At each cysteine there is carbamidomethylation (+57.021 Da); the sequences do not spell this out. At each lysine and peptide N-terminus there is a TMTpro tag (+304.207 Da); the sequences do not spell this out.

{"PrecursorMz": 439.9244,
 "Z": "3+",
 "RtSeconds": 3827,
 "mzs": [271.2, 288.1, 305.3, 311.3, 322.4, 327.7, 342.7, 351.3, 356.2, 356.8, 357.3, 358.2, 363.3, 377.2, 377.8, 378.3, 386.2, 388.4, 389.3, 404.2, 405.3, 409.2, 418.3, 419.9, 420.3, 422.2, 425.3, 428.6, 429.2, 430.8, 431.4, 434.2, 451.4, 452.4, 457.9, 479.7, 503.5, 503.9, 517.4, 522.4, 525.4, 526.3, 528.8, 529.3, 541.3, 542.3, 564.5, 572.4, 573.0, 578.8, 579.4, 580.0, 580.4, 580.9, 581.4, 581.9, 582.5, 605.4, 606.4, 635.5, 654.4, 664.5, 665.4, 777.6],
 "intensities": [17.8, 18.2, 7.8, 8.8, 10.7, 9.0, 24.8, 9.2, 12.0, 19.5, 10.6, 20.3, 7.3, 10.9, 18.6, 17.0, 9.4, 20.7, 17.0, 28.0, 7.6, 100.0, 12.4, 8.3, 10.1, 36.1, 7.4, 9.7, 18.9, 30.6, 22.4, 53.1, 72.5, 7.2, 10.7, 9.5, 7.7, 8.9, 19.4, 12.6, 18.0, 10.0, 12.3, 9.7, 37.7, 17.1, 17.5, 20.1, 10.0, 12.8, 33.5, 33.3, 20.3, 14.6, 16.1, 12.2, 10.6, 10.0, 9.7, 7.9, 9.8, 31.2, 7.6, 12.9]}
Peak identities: 271.2 y4++, 327.7 y5++, 404.2 y3, 405.3 y3 iso1, 418.3 b1, 434.2 precursor-H2O+++, 457.9 b5++, 517.4 b2, 541.3 y4, 542.3 y4 iso1, 572.4 b7++, 654.4 y5, 664.5 b3, 665.4 b3 iso1, 777.6 b4
Top hit: IVFLHNDR
Match probability: 99%
Modified residues: only the fixed ones; Chemical formula: C54[13C]7H97N15[15N]2O15; Mass error: -0.9 ppm; Bonds covered: 6 of 7; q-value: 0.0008; Taxon: Homo sapiens; Order not fixed by the main ion series: N6-D7

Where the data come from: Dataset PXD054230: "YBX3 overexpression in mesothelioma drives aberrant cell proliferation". Taxonomy: Homo sapiens. Sample conditions: material: cultured cells; extract: OOPS interface (RNA-bound proteins); mixed conditions: mesothelioma patient-derived cell lines 7T, 8T, 13T and healthy primary control cells. Digested with trypsin. Acquisition: CID on Orbitrap Fusion Lumos. Fragment masses are of low resolution, good to about 0.5 m/z.